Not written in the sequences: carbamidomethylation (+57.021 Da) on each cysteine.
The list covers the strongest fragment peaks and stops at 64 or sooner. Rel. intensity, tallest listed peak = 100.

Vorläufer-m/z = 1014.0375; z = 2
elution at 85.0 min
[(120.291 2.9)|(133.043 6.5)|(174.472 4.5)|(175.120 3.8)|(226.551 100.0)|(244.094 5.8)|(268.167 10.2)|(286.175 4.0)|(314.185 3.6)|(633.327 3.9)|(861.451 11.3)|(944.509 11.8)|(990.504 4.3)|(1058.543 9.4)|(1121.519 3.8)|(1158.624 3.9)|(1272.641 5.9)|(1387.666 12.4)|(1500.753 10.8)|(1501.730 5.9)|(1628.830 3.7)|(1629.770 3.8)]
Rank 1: LTALQLDDVNPTLDEITR
How sure: firm
Not ruled out: none
Mods: none; Theoretical neutral mass: 2026.0582 Da; Matched intensity: 33%; Cleavages seen: 9 of 17; Precursor neutral mass: 2026.060 Da
Matched peaks:
1387.67 → y12
944.51 → y8
1500.75 → y13
268.17 → b3-H2O
1058.54 → y9
1272.64 → y11
286.18 → b3
633.33 → y5
175.12 → y1
1628.83 → y14

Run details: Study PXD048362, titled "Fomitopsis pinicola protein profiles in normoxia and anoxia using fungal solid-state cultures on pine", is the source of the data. The sample material stems from Fomitopsis pinicola. Proteins were subjected to digestion with trypsin. The instrument in this experiment was Orbitrap Exploris 480.